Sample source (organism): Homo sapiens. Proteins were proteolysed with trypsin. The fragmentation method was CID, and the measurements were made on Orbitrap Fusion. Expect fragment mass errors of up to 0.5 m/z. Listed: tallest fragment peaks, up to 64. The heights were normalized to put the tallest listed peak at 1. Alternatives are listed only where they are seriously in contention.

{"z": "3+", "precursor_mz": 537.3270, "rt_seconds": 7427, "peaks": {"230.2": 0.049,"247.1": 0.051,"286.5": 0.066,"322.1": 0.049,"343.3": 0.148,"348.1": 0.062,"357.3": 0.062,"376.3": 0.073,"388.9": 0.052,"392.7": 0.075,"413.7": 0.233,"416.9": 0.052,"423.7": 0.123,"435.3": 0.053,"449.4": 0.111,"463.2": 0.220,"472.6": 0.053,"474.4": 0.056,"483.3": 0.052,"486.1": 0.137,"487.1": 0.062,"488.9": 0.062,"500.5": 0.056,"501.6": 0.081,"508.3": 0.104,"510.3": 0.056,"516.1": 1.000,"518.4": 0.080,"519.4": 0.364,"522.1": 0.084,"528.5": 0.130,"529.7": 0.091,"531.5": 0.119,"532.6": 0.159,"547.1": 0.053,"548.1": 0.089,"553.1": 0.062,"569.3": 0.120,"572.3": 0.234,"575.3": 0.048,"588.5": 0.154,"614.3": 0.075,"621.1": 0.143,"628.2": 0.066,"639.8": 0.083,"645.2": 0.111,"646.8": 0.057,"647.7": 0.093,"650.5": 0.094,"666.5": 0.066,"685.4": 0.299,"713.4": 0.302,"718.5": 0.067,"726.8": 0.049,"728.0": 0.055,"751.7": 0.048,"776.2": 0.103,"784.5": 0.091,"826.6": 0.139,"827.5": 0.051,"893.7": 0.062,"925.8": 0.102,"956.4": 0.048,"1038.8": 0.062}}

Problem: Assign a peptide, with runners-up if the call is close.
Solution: [TMT6plex]-SLPSVLVIHLM[Oxidation]R (confidence 0.99)

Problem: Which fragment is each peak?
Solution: 343.3 y_5^2+, 392.7 y_6^2+, 413.7 b_6^2+, 435.3 y_3, 449.4 y_7^2+, 463.2 b_7^2+, 519.4 b_8^2+, 531.5 p-H2O^3+, 572.3 y_4, 588.5 b_9^2+, 614.3 b_4, 645.2 b_10^2+, 647.7 y_11^2+, 685.4 y_5, 713.4 b_5, 718.5 b_11^2+, 784.5 y_6, 826.6 b_6, 827.5 b_6 iso1, 925.8 b_7, 1038.8 b_8

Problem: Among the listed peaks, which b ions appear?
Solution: b4, b5, b6, b7, b8, b9, b10 and b11.

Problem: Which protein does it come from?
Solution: Ubiquitin carboxyl-terminal hydrolase 24 (USP24, Q9UPU5), residues 1876 to 1887.

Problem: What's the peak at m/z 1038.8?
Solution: The signal at m/z 1038.8 corresponds to b_8, namely the first 8 residues (SLPSVLVI), charge 1+.